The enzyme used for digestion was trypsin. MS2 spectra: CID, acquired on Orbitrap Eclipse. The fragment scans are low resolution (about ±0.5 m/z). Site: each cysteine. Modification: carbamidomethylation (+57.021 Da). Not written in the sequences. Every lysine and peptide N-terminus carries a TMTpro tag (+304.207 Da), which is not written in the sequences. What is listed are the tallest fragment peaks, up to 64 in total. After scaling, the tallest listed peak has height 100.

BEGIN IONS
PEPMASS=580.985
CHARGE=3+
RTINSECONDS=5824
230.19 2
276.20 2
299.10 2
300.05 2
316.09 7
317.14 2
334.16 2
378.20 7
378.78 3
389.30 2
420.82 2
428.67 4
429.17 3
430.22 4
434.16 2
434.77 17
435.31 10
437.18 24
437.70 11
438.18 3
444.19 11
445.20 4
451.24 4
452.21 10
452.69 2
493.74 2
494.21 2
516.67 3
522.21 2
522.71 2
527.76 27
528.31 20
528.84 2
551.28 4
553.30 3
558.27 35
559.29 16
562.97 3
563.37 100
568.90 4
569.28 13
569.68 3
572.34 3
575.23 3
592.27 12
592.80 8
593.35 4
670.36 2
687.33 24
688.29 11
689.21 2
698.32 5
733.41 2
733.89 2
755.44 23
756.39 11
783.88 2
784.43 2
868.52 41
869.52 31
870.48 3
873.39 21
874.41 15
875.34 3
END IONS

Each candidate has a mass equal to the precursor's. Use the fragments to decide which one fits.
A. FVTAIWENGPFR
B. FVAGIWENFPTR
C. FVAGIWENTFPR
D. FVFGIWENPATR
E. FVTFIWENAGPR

Chosen: D (FVFGIWENPATR).

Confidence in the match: 0.99
Marked peaks: 444.19 -> y4 | 558.27 -> y5 | 687.33 -> y6 | 873.39 -> y7 | 437.18 -> y7 2+ | 493.74 -> y8 2+ | 452.21 -> b1 | 551.28 -> b2 | 755.44 -> b4 | 868.52 -> b5 | 434.77 -> b5 2+ | 527.76 -> b6 2+ | 592.27 -> b7 2+ | 733.41 -> b10 2+ | 783.88 -> b11 2+ | 445.20 -> y4 13C | 559.29 -> y5 13C | 688.29 -> y6 13C | 756.39 -> b4 13C | 874.41 -> y7 13C